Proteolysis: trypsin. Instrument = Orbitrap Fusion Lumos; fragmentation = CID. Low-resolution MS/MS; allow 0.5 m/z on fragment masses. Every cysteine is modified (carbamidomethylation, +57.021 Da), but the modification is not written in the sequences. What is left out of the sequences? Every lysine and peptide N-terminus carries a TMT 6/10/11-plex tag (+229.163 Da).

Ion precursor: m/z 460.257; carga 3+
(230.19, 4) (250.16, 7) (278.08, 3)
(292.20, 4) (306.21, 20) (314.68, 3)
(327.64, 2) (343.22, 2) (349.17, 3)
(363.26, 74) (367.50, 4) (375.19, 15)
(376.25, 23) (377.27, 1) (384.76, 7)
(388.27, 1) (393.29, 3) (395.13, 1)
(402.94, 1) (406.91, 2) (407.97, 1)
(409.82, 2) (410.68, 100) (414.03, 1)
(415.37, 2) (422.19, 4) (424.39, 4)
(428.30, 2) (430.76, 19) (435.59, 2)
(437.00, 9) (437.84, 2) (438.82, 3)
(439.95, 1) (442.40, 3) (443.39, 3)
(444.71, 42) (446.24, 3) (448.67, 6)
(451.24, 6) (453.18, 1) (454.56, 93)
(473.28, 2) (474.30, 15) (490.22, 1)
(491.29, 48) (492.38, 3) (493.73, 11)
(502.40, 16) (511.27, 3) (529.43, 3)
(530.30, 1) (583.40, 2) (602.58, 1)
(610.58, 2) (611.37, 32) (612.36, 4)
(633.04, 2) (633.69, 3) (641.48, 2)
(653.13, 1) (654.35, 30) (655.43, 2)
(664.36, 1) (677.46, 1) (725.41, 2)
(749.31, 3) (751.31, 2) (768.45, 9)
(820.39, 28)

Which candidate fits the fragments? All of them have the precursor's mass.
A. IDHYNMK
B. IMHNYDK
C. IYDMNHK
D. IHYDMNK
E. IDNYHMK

B = IMHNYDK. Matched b and y fragment ions: 4 for A, 15 for B, 5 for C, 4 for D and 4 for E.

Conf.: very strong, 99%
Identified fragments:
mz,ion
306.21,b3++
327.64,y3++
363.26,b4++
376.25,y1
377.27,y1 iso1
384.76,y4++
444.71,b5++
446.24,a2
454.56,p-H2O+++
473.28,y2-H2O
474.30,b2
491.29,y2
492.38,y2 iso1
493.73,b6-NH3++ or b6-H2O++
502.40,b6++
583.40,a3
611.37,b3
612.36,b3 iso1
654.35,y3
655.43,y3 iso1
768.45,y4